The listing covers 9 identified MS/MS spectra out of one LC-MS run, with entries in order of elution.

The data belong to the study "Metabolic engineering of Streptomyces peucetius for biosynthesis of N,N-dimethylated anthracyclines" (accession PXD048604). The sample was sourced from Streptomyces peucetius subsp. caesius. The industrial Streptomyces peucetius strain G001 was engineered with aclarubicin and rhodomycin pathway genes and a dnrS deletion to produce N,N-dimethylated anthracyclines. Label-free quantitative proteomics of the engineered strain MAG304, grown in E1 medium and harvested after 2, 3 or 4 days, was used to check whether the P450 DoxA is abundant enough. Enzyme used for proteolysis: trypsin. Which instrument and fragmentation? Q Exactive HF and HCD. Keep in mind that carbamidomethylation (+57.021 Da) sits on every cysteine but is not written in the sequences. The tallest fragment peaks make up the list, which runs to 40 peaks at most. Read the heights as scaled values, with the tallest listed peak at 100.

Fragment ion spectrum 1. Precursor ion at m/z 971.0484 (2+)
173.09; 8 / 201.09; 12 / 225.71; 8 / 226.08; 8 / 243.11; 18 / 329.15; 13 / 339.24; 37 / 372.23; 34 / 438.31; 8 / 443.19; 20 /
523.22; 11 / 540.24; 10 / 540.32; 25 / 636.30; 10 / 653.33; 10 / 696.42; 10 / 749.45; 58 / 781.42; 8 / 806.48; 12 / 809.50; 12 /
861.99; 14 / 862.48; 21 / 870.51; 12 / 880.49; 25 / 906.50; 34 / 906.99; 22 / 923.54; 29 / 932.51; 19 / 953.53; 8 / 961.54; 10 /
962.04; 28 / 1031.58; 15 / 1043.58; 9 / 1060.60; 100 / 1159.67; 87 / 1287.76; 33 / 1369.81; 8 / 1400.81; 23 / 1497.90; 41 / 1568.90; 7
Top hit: AEQNPLKVHNLRPAPGAK via the M+1 peak (confidence 0.99)
Stretches of unproven order: A1-E2, P13-A14, P15-K18
Peak assignments: a2 = 173.09; b2 = 201.09; QN internal = 243.11; b3 = 329.15; PLK internal = 339.24; y4 = 372.23; PLKV internal = 438.31; b4 = 443.19; b5-NH3 = 523.22; b5 = 540.24; y6 = 540.32; b6-NH3 = 636.30; b6 = 653.33; y7 = 696.42; y14²⁺ = 749.45; b7 = 781.42; y15²⁺ = 806.48; y8 = 809.50; y16-NH3²⁺ = 861.99; b8-H2O = 862.48; y16²⁺ = 870.51; b8 = 880.49; y9 = 923.54; parent-H2O²⁺ = 961.54; parent-NH3²⁺ = 962.04; y10-NH3 = 1043.58; y10 = 1060.60; y11 = 1159.67; y12 = 1287.76; y14 = 1497.90

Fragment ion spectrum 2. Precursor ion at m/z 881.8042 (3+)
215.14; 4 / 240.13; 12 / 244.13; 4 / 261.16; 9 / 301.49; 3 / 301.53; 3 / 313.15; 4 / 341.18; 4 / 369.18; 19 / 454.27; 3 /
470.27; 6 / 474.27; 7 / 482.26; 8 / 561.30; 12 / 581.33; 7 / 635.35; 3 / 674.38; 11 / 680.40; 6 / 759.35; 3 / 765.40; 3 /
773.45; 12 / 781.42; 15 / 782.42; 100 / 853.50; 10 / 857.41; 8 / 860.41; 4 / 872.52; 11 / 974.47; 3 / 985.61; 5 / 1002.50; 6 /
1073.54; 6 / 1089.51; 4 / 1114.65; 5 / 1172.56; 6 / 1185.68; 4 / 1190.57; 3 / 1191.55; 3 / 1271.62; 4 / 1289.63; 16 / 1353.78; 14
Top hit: SGVSVTKDAEDTVPAAELVVLSNVNK via the M+1 peak (confidence 0.99)
Stretches of unproven order: S1-V3, S4-E10, P14-A15, N23-V24, N25-K26
Peak assignments: PAA internal = 240.13; b3 = 244.13; y2 = 261.16; b4-H2O = 313.15; PAAE internal = 369.18; y4 = 474.27; PAAEL internal = 482.26; y5 = 561.30; PAAELV internal = 581.33; y6 = 674.38; y7 = 773.45; y8 = 872.52; b10 = 974.47; y9 = 985.61; b11 = 1089.51; y10 = 1114.65; b12-H2O = 1172.56; y11 = 1185.68; b12 = 1190.57; b13-H2O = 1271.62; b13 = 1289.63; y13 = 1353.78

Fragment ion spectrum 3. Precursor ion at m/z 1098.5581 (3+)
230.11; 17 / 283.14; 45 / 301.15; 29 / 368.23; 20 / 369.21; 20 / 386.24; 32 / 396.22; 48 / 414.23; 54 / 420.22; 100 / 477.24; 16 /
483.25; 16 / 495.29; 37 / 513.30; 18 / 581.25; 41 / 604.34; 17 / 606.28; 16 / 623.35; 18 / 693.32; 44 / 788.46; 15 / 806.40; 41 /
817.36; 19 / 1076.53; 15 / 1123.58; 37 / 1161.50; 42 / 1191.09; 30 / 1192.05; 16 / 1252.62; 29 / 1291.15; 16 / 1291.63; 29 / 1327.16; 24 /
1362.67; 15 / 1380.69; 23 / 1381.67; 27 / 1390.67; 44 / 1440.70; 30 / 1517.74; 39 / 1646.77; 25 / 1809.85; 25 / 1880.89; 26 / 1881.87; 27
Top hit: AGTALVGAASIGTAGTLAYEHQEGFILSADGSTR via the M+1 peak (confidence 0.99)
Stretches of unproven order: A1-T3, G7-A9, S10-I11, G12-A14, G15-L17, G24-I26, A29-D30, G31-R34
Peak assignments: b3 = 230.11; b4-H2O = 283.14; b4 = 301.15; a5 = 386.24; b5-H2O = 396.22; b5 = 414.23; y4 = 420.22; LAYE internal = 477.24; b6-H2O = 495.29; b6 = 513.30; y6 = 606.28; b8-H2O = 623.35; y7 = 693.32; y8 = 806.40; y20²⁺ = 1076.53; y11 = 1123.58; y23²⁺ = 1191.09; y12 = 1252.62; y25²⁺ = 1291.15; y13-H2O = 1362.67; y13 = 1380.69; y28-H2O²⁺ = 1381.67; y28²⁺ = 1390.67; y14 = 1517.74; y15 = 1646.77; y16 = 1809.85; y17 = 1880.89

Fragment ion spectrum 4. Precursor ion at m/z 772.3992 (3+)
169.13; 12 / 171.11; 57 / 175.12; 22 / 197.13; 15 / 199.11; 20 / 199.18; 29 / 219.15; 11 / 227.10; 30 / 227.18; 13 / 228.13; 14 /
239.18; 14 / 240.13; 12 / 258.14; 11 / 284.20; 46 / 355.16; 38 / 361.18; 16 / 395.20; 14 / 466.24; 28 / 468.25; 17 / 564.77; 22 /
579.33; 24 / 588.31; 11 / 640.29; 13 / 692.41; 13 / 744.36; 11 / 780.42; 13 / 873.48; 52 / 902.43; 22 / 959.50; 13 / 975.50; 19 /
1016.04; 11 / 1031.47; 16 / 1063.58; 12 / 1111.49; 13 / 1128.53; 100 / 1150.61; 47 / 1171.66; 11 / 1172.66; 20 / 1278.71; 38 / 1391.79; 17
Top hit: VFNTLGEVLNVPEENANIGER via the M+1 peak (confidence 0.90)
Stretches of unproven order: V1-N3, T4-V11, E14-A16, N17-E20
Peak assignments: y1 = 175.12; a2 = 219.15; b3 = 361.18; y10²⁺ = 564.77; y5 = 588.31; b7-NH3 = 744.36; y8 = 902.43; y9 = 1031.47; y10-NH3 = 1111.49; y10 = 1128.53

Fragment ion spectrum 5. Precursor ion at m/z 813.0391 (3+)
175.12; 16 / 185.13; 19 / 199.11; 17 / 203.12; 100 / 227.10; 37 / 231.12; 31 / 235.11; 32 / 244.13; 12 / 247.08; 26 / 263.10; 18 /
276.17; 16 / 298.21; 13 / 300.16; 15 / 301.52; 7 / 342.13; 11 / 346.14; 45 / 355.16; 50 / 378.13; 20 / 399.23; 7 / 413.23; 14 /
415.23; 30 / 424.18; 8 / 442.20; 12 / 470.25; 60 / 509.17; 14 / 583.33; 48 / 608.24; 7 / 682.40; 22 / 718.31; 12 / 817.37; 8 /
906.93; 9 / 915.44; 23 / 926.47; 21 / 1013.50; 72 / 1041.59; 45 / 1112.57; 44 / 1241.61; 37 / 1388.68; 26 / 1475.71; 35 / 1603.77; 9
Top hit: (ac)-VM(ox)GFDPEQSFEVSDEVLGHTR (confidence 0.90)
Precursor mass error: +2.1 ppm; Stretches of unproven order: V1-G3, F4-D5, P6-E7, D14-E15
Peak assignments: y1 = 175.12; PE-CO internal = 199.11; PE internal = 227.10; SF internal = 235.11; FD internal = 263.10; y2 = 276.17; DPE internal = 342.13; b3 = 346.14; PEQ internal = 355.16; EVLG internal = 399.23; y3 = 413.23; PEQS internal = 442.20; y4 = 470.25; y5 = 583.33; b5 = 608.24; y6 = 682.40; PEQSFE internal = 718.31; y16-NH3²⁺ = 906.93; y16²⁺ = 915.44; y8 = 926.47; y9 = 1013.50; y10 = 1112.57; y11 = 1241.61; y12 = 1388.68; y13 = 1475.71; y14 = 1603.77

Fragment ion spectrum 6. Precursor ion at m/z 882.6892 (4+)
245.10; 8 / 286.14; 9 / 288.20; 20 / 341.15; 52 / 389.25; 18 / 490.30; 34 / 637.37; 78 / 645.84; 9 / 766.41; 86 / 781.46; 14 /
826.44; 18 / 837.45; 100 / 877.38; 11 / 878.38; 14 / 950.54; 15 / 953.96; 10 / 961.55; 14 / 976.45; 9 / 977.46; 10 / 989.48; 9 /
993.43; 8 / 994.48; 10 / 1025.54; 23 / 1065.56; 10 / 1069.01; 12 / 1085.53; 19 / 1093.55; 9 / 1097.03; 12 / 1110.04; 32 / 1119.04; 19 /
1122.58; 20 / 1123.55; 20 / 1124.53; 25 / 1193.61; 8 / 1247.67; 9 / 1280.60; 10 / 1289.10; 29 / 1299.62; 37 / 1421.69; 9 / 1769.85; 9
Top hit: ALEAGRIDGSDVDWVNAHATGTPAGDLAEFTTLR via the M+1 peak (confidence 0.99)
Stretches of unproven order: A1-D8, G9-D11, V12-D13, W14-A17, T20-T22, L33-R34
Peak assignments: IDG internal = 286.14; y2 = 288.20; PAGD internal = 341.15; y3 = 389.25; y4 = 490.30; y5 = 637.37; y12²⁺ = 645.84; y6 = 766.41; b8 = 826.44; y7 = 837.45; y8 = 950.54; b18²⁺ = 953.96; b19²⁺ = 989.48; y9 = 1065.56; b11 = 1085.53; b22-H2O²⁺ = 1110.04; b22²⁺ = 1119.04; y10 = 1122.58; y11 = 1193.61; b26-NH3²⁺ = 1280.60; b26²⁺ = 1289.10; b13 = 1299.62; b17 = 1769.85

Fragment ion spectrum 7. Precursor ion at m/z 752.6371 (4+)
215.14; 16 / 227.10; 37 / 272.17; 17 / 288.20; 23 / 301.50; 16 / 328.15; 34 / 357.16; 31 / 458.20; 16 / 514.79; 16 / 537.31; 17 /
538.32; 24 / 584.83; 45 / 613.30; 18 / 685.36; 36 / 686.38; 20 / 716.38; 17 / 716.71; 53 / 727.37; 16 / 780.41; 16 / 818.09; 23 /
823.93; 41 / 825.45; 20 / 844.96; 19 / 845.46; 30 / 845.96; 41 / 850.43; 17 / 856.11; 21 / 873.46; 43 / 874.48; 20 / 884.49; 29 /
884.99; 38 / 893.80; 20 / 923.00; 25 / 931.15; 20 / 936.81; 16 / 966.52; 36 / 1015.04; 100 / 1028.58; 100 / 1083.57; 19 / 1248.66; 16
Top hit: TPEIDGIDHPSVVSYLDVLRDGAPVGER via the M+1 peak (confidence 0.90)
Stretches of unproven order: T1-P2, D5-D8, Y15-D17, V18-D21, G22-R28
Peak assignments: b3 = 328.15; y11²⁺ = 584.83; y7 = 685.36; y14²⁺ = 780.41; y15²⁺ = 823.93; y24³⁺ = 856.11; y16²⁺ = 873.46; y25³⁺ = 893.80; y17²⁺ = 923.00; y26³⁺ = 936.81; y18²⁺ = 966.52; y19²⁺ = 1015.04; y20²⁺ = 1083.57

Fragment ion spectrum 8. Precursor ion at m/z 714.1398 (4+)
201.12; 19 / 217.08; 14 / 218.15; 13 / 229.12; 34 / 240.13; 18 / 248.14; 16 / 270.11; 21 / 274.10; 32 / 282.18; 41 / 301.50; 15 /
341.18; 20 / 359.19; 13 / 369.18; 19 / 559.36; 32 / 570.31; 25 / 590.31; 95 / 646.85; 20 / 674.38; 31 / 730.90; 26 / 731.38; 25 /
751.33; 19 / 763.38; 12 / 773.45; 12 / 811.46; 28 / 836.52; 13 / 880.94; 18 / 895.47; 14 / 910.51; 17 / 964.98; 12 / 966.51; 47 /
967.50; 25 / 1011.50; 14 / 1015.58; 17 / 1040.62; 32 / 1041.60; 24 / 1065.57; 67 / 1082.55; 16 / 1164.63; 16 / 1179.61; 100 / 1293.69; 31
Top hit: FTALHPEVAVVEVPALPGDVHDLTGLR via the M+1 peak (confidence 0.98)
Stretches of unproven order: F1-H5, P6-V8, P14-A15, G18-D19, V20-H21, L23-R27
Peak assignments: EV-CO internal = 201.12; EV internal = 229.12; PGD internal = 270.11; PAL internal = 282.18; PGDV internal = 369.18; y5 = 559.36; b5 = 570.31; y11²⁺ = 590.31; y12²⁺ = 646.85; y6 = 674.38; y14²⁺ = 730.90; b8 = 895.47; y8 = 910.51; b9 = 966.51; b10 = 1065.57; y10 = 1082.55; b11 = 1164.63; y11 = 1179.61; b12 = 1293.69

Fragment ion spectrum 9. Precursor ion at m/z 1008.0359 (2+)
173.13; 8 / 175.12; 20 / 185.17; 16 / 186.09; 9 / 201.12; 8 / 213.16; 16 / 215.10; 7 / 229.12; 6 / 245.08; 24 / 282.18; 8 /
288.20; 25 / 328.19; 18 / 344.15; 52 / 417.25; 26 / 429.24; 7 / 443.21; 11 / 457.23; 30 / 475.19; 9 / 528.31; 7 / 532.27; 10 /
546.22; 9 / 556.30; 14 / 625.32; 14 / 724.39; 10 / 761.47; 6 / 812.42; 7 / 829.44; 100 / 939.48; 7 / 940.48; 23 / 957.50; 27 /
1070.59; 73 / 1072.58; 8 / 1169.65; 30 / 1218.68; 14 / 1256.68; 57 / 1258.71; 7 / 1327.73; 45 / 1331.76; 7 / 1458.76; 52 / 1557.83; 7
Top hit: LVDEVMASVLQPTVDELR via the M+1 peak (confidence 0.99)
Stretches of unproven order: L1-V2, P12-V14
Peak assignments: TV-CO internal = 173.13; y1 = 175.12; a2 = 185.17; TV internal = 201.12; b2 = 213.16; VD internal = 215.10; EV internal = 229.12; DE internal = 245.08; y2 = 288.20; b3 = 328.19; VDE internal = 344.15; y3 = 417.25; VDEV internal = 443.21; b4 = 457.23; DEVM internal = 475.19; y4 = 532.27; b5 = 556.30; y7-NH3 = 812.42; y7 = 829.44; y8-H2O = 939.48; y8-NH3 = 940.48; y8 = 957.50; y9 = 1070.59; y10 = 1169.65; y11 = 1256.68; y12 = 1327.73; y13 = 1458.76; y14 = 1557.83